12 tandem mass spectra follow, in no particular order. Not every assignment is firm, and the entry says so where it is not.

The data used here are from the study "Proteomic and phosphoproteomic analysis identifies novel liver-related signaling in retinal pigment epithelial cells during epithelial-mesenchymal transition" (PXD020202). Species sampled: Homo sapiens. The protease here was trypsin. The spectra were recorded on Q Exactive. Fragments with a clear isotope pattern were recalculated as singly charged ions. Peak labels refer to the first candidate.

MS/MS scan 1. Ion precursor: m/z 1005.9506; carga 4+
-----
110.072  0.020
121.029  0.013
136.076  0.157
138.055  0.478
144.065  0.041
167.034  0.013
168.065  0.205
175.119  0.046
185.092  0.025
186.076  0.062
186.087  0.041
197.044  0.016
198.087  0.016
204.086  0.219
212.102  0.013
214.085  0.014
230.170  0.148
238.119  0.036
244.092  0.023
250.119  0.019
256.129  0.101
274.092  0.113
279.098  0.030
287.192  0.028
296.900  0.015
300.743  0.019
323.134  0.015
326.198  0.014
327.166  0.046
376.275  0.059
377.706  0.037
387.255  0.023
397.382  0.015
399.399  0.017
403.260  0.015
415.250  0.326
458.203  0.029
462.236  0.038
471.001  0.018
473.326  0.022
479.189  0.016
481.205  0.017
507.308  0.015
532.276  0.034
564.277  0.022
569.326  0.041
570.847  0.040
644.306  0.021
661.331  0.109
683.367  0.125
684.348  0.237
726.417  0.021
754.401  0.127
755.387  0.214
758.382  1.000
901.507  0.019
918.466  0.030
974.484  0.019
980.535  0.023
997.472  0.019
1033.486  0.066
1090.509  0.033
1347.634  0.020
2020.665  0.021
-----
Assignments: y1 +R = 175.119; y4 +PYE = 564.277; y5 +P = 661.331; y6 +P = 758.382; b1 +[TMT6plex]-G = 287.192; b2 +Q = 415.250; b4 +PG = 569.326; b5 +N[Deamidated] = 684.348; b6 +A = 755.387; b8 +YD = 1033.486; b9 +G = 1090.509; y5-NH3 = 644.306; a2 = 387.255; int. PS = 185.092; int. GQ = 186.087; int. PSA-H2O = 238.119; int. GN[Deamidated]A = 244.092; int. PSA = 256.129; int. YD = 279.098; int. PSAA = 327.166; immonium Y = 136.076; intact tag = 230.170
Candidates:
- [TMT6plex]-GQPGN[Deamidated]AYDGAGQPSAAYLS[Phospho]M[Oxidation]SQGAVANANSTPPPYER (70%)
- [TMT6plex]-GQPGNAYDGAGQPSAAYLSM[Oxidation]SQGAVANANST[Phospho]PPPYER as its M+1 isotope (5%)

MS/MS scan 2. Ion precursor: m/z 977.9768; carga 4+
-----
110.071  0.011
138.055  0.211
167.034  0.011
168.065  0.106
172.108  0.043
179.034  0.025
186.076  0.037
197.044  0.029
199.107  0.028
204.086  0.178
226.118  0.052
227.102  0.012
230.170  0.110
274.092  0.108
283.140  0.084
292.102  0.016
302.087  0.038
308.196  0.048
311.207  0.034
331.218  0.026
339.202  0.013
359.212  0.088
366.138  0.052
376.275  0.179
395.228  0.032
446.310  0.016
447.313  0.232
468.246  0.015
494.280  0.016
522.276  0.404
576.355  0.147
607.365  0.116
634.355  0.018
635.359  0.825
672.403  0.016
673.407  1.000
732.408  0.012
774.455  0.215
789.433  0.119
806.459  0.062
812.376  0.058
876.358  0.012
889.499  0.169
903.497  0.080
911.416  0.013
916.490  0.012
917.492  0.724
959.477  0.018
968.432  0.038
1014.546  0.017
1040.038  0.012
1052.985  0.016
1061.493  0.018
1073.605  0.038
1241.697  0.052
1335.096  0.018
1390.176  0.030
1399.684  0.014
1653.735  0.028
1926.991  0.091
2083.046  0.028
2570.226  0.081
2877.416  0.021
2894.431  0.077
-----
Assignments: y1 +K[TMT6plex] = 376.275; y2 +A = 447.313; y3 +E = 576.355; y4 +P = 673.407; y5 +T = 774.455; y6 +E = 903.497; y8 +GL = 1073.605; y10 +PA = 1241.697; b1 +[TMT6plex]-E = 359.212; b2 +Y = 522.276; b3 +I = 635.359; b4 +P = 732.408; b5 +G = 789.433; b6 +Q = 917.492; b7 +P = 1014.546; a1 = 331.218; a2 = 494.280; a3 = 607.365; a6 = 889.499; int. PT = 199.107; int. QP = 226.118; int. EP = 227.102; int. PGQ = 283.140; int. PPL = 308.196; int. PAGL = 339.202; int. PPLS = 395.228; int. PAGLE = 468.246; intact tag = 230.170
Candidates:
- [TMT6plex]-EYIPGQPPLSQSSDSS[Phospho]PTRNSEPAGLETPEAK[TMT6plex] as its M+1 isotope (30%)
- [TMT6plex]-EYIPGQPPLSQSSDS[Phospho]SPTRN[Deamidated]SEPAGLETPEAK[TMT6plex] (20%)
- [TMT6plex]-EYIPGQPPLS[Phospho]QSSDSSPTRNSEPAGLETPEAK[TMT6plex] as its M+1 isotope (10%)
- [TMT6plex]-EYIPGQPPLSQSSDS[Phospho]SPTRNSEPAGLETPEAK[TMT6plex] as its M+1 isotope (10%)

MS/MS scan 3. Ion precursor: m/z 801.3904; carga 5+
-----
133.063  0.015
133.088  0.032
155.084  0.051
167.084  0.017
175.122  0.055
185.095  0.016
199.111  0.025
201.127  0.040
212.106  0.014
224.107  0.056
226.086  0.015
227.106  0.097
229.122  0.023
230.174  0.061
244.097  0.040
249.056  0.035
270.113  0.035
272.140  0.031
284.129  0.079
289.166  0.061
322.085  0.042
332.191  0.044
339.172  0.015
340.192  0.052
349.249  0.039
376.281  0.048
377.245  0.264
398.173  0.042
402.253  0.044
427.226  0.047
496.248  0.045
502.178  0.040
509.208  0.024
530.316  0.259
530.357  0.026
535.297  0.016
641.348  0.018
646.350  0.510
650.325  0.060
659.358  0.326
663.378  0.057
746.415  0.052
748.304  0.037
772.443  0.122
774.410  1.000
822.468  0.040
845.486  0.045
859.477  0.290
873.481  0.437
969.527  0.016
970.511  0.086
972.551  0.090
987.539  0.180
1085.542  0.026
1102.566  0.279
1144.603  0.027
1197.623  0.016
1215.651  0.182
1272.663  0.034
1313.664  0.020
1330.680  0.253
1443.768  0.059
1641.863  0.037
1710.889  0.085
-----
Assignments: y1 +R = 175.122; y2 +N = 289.166; y3 +L = 402.253; y4 +Q = 530.316; y5 +E = 659.358; y6 +I = 772.443; y7 +S = 859.477; y8 +Q = 987.539; y9 +D = 1102.566; y10 +I = 1215.651; y11 +D = 1330.680; y12 +L = 1443.768; y14 +PT = 1641.863; b1 +[TMT6plex]-F = 377.245; b4 +PGD = 646.350; b5 +Q = 774.410; b6 +V = 873.481; b7 +V = 972.551; y2-NH3 = 272.140; y5-H2O = 641.348; y8-H2O = 969.527; y8-NH3 = 970.511; y9-NH3 = 1085.542; y11-NH3 = 1313.664; y15-H3PO4 = 1710.889; b10-NH3 = 1197.623; a1 = 349.249; a5 = 746.415; a6 = 845.486; int. PG = 155.084; int. PS-H2O = 167.084; int. PS = 185.095; int. PT = 199.111; int. LS = 201.127; int. PE = 227.106; int. LD = 229.122; int. DQ = 244.097; int. PGD = 270.113; int. GPE = 284.129; int. PGS[Phospho] = 322.085; int. GPSP = 339.172; int. PEL = 340.192; int. PGDQ = 398.173; int. PELS = 427.226; intact tag = 230.174
Candidates:
- [TMT6plex]-FPGDQVVNGAGPELSTGPSPGS[Phospho]PTLDIDQSIEQLNR as its M+1 isotope (50%)
- [TMT6plex]-FPGDQVVN[Deamidated]GAGPELS[Phospho]TGPSPGSPTLDIDQSIEQLNR (30%)
- [TMT6plex]-FPGDQVVNGAGPELSTGPS[Phospho]PGSPTLDIDQSIEQLNR as its M+1 isotope (10%)
Protein: Tensin-3 (TNS3, Q68CZ2)
Organism: Homo sapiens

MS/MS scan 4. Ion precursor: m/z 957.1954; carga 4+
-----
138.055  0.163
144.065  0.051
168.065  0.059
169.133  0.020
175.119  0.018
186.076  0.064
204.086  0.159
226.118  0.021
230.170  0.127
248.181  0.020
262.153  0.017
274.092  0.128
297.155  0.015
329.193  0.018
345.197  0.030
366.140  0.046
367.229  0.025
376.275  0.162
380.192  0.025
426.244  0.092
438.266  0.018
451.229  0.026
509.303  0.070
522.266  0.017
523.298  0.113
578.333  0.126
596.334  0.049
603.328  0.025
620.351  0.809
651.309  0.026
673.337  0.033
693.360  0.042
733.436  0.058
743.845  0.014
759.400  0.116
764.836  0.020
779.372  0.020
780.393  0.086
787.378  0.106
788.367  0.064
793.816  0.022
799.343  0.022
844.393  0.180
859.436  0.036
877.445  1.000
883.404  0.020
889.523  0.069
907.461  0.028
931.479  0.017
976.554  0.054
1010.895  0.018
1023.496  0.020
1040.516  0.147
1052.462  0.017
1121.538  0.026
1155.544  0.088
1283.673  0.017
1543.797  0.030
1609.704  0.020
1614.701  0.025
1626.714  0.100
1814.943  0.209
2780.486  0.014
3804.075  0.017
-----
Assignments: y1 +K[TMT6plex] = 376.275; y3 +SD = 578.333; y4 +D = 693.360; y5 +S = 780.393; y6 +P = 877.445; y18++ = 1023.496; b1 +[TMT6plex]-N[Deamidated] = 345.197; b4 +AEQ = 673.337; b5 +N = 787.378; b6 +G = 844.393; b8 +PV = 1040.516; b9 +D = 1155.544; b14 = 1626.714; y6-H2O = 859.436; b14-NH3 = 1609.704; int. PQ = 226.118; int. PQA = 297.155; int. PGPQ = 380.192; int. PGPQA = 451.229; int. PGPQAA = 522.266; intact tag = 230.170
Candidates:
- [TMT6plex]-N[Deamidated]AEQNGPVDGQGDNPGPQAAEQGTDTAVPSDSDK[TMT6plex] (90%)
Molecular formula: C150[13C]8H247N43[15N]2O65
Protein: Heat shock 70 kDa protein 4 (HSPA4, P34932)
Organism: Homo sapiens

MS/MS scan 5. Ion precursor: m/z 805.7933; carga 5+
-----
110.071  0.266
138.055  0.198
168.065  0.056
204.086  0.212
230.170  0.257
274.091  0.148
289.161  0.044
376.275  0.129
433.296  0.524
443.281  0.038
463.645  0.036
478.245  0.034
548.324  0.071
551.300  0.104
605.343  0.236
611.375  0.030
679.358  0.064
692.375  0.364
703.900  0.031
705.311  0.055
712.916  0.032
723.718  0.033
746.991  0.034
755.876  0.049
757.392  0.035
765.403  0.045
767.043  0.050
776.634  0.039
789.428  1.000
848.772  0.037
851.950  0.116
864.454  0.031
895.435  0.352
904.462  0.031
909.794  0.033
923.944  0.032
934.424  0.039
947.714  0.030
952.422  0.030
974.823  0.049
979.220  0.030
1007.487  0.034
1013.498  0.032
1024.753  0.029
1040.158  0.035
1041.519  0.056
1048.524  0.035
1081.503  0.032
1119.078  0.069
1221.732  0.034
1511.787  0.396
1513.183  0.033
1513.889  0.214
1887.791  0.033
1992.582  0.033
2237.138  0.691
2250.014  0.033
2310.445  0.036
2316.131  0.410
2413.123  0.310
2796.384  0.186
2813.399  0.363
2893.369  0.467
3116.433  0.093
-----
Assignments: y1 +K[TMT6plex] = 376.275; y2 +G = 433.296; y3 +N[Deamidated] = 548.324; y4 +G = 605.343; y5 +S = 692.375; y6 +P = 789.428; b3 +[TMT6plex]-YSA = 551.300; b4 +Q = 679.358; b6 +TD = 895.435; b16-H3PO4 = 2237.138; b16-H3PO4++ = 1119.078; b22-H3PO4 = 2813.399; b22-H2O = 2893.369; immonium H = 110.071; intact tag = 230.170
Candidates:
- [TMT6plex]-YSAQTDIT[Phospho]DDSLDRK[TMT6plex]SPASSFSHSTPSGN[Deamidated]GK[TMT6plex] (90%)
Molecular formula: C159[13C]12H270N42[15N]3O64P
Protein: Microtubule-associated protein 1A (MAP1A, P78559)
Organism: Homo sapiens

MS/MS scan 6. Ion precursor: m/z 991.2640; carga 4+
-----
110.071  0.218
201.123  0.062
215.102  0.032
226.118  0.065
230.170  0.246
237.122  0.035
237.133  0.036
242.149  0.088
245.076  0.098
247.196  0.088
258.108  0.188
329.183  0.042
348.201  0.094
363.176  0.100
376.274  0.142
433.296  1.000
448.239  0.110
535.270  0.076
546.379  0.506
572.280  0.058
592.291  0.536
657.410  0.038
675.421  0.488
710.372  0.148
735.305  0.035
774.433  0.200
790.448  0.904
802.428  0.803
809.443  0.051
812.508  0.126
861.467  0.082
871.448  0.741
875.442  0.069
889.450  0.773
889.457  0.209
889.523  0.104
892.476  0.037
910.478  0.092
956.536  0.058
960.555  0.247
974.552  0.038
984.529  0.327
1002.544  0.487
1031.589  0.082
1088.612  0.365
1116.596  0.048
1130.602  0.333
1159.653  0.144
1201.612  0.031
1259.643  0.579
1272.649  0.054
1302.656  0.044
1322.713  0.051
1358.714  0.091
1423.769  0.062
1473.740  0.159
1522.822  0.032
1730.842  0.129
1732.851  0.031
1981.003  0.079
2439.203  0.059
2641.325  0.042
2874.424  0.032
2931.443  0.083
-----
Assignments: y1 +K[TMT6plex] = 376.274; y2 +G = 433.296; y3 +L = 546.379; y4 +E = 675.421; y5 +D = 790.448; y6 +V = 889.523; y7 +A = 960.555; y8 +A = 1031.589; y9 +G = 1088.612; y10 +A = 1159.653; y11 +Y = 1322.713; y12 +T = 1423.769; y13 +V = 1522.822; y19++ = 1116.596; y22++ +DEQ = 1302.656; b1 +[TMT6plex]-W[Dioxidation] = 448.239; b2 +S = 535.270; b3 +G = 592.291; b5 +PL = 802.428; b6 +S = 889.457; b7 +L = 1002.544; b8 +Q = 1130.602; b9 +E = 1259.643; b10 +V = 1358.714; b11 +D = 1473.740; b13 +EQ = 1730.842; b23 = 2874.424; b24 +G = 2931.443; y4-H2O = 657.410; b6-H2O = 871.448; b7-H2O = 984.529; a5 = 774.433; a6 = 861.467; a7 = 974.552; int. LS = 201.123; int. VD = 215.102; int. QP = 226.118; int. HV = 237.133; int. LQ = 242.149; int. DE = 245.076; int. QE = 258.108; int. SLQ = 329.183; int. HPL = 348.201; int. PQH = 363.176; int. PQHPLH = 710.372; immonium H = 110.071; intact tag = 230.170
Candidates:
- [TMT6plex]-W[Dioxidation]SGPLSLQEVDEQPQHPLHVTYAGAAVDELGK[TMT6plex] (90%)
Molecular formula: C171[13C]8H275N43[15N]2O56
Protein: Phosphatidylethanolamine-binding protein 1 (PEBP1, P30086)
Organism: Homo sapiens

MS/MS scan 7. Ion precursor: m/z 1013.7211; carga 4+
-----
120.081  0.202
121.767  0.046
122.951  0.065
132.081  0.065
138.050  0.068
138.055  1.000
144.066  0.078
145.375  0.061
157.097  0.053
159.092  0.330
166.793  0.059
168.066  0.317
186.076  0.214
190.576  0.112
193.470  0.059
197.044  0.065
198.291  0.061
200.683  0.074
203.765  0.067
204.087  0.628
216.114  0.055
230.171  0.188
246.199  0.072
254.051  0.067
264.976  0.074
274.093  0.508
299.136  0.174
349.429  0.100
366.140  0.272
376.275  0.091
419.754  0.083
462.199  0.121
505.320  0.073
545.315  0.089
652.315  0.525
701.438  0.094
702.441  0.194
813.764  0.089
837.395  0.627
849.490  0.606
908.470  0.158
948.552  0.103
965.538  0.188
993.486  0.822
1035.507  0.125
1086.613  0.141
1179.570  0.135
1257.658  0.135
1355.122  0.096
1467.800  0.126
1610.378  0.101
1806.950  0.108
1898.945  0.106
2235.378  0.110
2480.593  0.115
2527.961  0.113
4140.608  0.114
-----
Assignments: y1 +K[TMT6plex] = 376.275; y2 +E = 505.320; y6 = 849.490; y7 +V = 948.552; y10 +GDH = 1257.658; y12 +PL = 1467.800; immonium F = 120.081; immonium W = 159.092; intact tag = 230.171
Candidates:
- [TMT6plex]-GSY[Phospho]NGQVGWFPSNYVTEEGDSPLGDHVGSLSEK[TMT6plex] as its M+1 isotope (45%)

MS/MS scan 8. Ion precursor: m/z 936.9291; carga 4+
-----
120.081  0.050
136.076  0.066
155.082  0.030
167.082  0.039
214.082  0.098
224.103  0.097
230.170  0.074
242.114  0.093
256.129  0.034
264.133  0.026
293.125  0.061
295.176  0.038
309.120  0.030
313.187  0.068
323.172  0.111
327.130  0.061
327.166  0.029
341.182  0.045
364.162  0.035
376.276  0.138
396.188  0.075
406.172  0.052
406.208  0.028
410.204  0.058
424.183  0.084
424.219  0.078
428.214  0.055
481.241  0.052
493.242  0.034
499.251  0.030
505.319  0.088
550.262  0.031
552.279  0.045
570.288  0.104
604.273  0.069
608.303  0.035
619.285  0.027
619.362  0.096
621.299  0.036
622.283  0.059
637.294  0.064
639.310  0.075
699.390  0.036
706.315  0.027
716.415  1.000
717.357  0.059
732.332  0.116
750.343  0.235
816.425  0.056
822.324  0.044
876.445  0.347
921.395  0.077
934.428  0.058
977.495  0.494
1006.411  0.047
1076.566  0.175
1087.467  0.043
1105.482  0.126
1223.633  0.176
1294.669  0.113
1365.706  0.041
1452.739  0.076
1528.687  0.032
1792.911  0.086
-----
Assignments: -
Candidates: not identified

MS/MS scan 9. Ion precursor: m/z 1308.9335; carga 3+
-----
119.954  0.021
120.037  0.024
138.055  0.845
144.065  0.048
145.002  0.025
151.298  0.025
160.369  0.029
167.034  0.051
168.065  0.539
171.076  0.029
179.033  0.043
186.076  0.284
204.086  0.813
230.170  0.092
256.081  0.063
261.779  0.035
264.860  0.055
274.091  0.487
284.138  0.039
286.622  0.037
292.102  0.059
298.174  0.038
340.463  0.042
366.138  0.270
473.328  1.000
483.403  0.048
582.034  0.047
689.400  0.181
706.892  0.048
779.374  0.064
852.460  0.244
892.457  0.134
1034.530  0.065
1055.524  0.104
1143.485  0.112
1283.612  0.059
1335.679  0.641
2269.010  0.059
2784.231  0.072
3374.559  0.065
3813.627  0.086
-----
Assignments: y2 +PK[TMT6plex] = 473.328; y4 +SE = 689.400; y5 +Y = 852.460; y9 = 1335.679; b5 = 779.374; b6 +L = 892.457; b7 +Y = 1055.524; b9 +NN = 1283.612; y7-H2O = 1034.530; intact tag = 230.170
Candidates:
- [TMT6plex]-SEGFELYNNSTQNGSPES[Phospho]PQLPWAEYSEPK[TMT6plex] as its M+1 isotope (30%)
- [TMT6plex]-SEGFELYNNSTQNGS[Phospho]PESPQLPWAEYSEPK[TMT6plex] as its M+1 isotope (25%)
- [TMT6plex]-SEGFELYNNS[Phospho]TQN[Deamidated]GSPESPQLPWAEYSEPK[TMT6plex] (20%)
- [TMT6plex]-SEGFELYNNST[Phospho]QNGSPESPQLPWAEYSEPK[TMT6plex] as its M+1 isotope (5%)

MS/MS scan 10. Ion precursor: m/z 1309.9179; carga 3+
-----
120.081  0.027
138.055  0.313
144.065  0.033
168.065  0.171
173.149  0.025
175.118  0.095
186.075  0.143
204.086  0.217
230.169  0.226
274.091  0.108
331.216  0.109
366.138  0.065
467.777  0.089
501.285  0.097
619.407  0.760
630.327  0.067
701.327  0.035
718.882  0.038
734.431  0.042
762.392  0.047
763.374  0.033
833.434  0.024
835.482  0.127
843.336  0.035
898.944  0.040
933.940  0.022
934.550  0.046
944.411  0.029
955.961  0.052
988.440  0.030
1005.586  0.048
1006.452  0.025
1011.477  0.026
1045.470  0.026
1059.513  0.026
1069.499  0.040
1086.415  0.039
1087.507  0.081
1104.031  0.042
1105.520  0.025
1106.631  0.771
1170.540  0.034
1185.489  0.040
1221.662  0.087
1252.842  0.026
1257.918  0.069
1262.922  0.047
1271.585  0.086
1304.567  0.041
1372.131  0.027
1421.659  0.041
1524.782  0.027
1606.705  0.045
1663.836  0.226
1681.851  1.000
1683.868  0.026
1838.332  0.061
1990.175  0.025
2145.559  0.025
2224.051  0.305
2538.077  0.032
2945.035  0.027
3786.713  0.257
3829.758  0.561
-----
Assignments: y1 +R = 175.118; y3 +SK[TMT6plex] = 619.407; y4 +D = 734.431; y5 +T = 835.482; y6 +V = 934.550; y6++ = 467.777; y7 +A = 1005.586; y8 +T = 1106.631; y9 +D = 1221.662; y11++ +SQ = 718.882; y12++ +S = 762.392; y14 +GT = 1681.851; y15++ +N[Deamidated] = 898.944; y16++ +N = 955.961; y19 +ANQ = 2224.051; y24++ = 1372.131; y25++ +V = 1421.659; b1 +[TMT6plex]-T = 331.216; b5 = 843.336; b7 +NE = 1086.415; b8 +V = 1185.489; y14-H2O = 1663.836; y17-NH3++ = 1011.477; y19-NH3++ = 1104.031; b3-H3PO4 = 501.285; b4-H3PO4 = 630.327; b7-H3PO4 = 988.440; b8-H3PO4 = 1087.507; b13-H3PO4 = 1606.705; immonium F = 120.081; intact tag = 230.169
Candidates:
- [TMT6plex]-TT[Phospho]SEDNEVFGEADANQNN[Deamidated]GTSSQDTAVTDSK[TMT6plex]R (90%)
Molecular formula: C149[13C]8H250N43[15N]2O70P
Protein: Myelin basic protein (MBP, P02686)
Organism: Homo sapiens

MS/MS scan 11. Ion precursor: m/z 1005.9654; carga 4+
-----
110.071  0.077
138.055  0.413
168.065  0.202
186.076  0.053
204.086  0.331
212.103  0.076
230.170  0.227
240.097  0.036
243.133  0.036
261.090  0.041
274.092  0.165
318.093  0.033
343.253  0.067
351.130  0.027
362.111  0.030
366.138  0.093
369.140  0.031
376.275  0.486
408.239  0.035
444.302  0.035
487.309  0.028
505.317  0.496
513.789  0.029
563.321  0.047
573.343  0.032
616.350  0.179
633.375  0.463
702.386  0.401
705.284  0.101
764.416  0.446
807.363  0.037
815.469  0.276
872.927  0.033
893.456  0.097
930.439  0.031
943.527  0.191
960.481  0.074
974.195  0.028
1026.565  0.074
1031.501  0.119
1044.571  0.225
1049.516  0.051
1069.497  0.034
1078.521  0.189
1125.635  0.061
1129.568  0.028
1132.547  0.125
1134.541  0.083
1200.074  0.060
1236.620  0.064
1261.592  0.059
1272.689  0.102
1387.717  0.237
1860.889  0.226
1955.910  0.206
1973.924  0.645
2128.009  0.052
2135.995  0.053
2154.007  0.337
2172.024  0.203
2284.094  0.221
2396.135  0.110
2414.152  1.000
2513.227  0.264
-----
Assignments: y1 +K[TMT6plex] = 376.275; y2 +E = 505.317; y3 +Q = 633.375; y4 +M = 764.416; y5 +E = 893.456; b1 +[TMT6plex]-L = 343.253; b2 +T = 444.302; b3 +E = 573.343; b4 +E = 702.386; b5 +L = 815.469; b6 +Q = 943.527; b7 +T = 1044.571; b9 +VE = 1272.689; b10 +N[Deamidated] = 1387.717; b13++ +GYH = 872.927; b14++ +D = 930.439; b15 +N = 1973.924; b17 +PT = 2172.024; b19 +LE = 2414.152; b20 +V = 2513.227; y2-H2O = 487.309; y3-NH3 = 616.350; y7-H2O = 1049.516; b7-H2O = 1026.565; b8-H2O = 1125.635; b15-H2O = 1955.910; b17-H2O = 2154.007; b18-NH3++ = 1134.541; b19-H2O = 2396.135; int. NP = 212.103; int. EL = 243.133; int. ME = 261.090; immonium H = 110.071; intact tag = 230.170
Candidates:
- [TMT6plex]-LTEELQTVEN[Deamidated]GYHDNPTLEVMET[Phospho]SSEMQEK[TMT6plex] (90%)
Molecular formula: C161[13C]8H269N38[15N]2O66PS2
Protein: Podocalyxin (PODXL, O00592)
Organism: Homo sapiens

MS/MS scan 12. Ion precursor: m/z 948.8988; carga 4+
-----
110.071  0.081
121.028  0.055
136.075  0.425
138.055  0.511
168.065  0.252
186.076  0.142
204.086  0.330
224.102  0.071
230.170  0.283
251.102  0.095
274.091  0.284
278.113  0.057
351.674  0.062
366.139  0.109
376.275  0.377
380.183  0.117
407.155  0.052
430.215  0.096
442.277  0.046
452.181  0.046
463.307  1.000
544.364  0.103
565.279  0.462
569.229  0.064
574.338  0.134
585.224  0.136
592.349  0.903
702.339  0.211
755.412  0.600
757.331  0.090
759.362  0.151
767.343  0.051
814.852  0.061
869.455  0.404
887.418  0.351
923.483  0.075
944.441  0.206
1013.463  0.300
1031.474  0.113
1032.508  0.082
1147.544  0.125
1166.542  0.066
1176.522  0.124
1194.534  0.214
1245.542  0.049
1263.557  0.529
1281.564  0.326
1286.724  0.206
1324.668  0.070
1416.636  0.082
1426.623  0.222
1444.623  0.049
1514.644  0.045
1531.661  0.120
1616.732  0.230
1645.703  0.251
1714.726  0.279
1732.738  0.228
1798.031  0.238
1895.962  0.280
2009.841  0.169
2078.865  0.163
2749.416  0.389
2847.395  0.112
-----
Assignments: y1 +K[TMT6plex] = 376.275; y2 +S = 463.307; y3 +E = 592.349; y4 +Y = 755.412; y5 +N = 869.455; y6 +Y = 1032.508; y7 +D = 1147.544; y14 = 1616.732; b3 +[TMT6plex]-GYN[Deamidated] = 565.279; b4 +H = 702.339; b4++ = 351.674; b5 +G = 759.362; b5++ = 380.183; b6 +Q = 887.418; b7 +G = 944.441; b8 +S = 1031.474; b9 +Y = 1194.534; b10 +S = 1281.564; b11 +Y = 1444.623; b12 +S = 1531.661; b13 +N = 1645.703; b14 +S = 1732.738; y3-H2O = 574.338; b8-H2O = 1013.463; b9-H2O = 1176.522; b10-H2O = 1263.557; b11-H2O = 1426.623; b12-NH3 = 1514.644; b12-H2O++ = 757.331; b14-H2O = 1714.726; a9 = 1166.542; a11 = 1416.636; int. SY = 251.102; int. YN = 278.113; int. NYE = 407.155; immonium H = 110.071; immonium Y = 136.075; intact tag = 230.170
Candidates:
- [TMT6plex]-GYN[Deamidated]HGQGSYSYSNSY[Phospho]NSPGGGGGSDYNYESK[TMT6plex] (90%)
Molecular formula: C154[13C]8H225N40[15N]2O62P
Protein: Interleukin enhancer-binding factor 3 (ILF3, Q12906)
Organism: Homo sapiens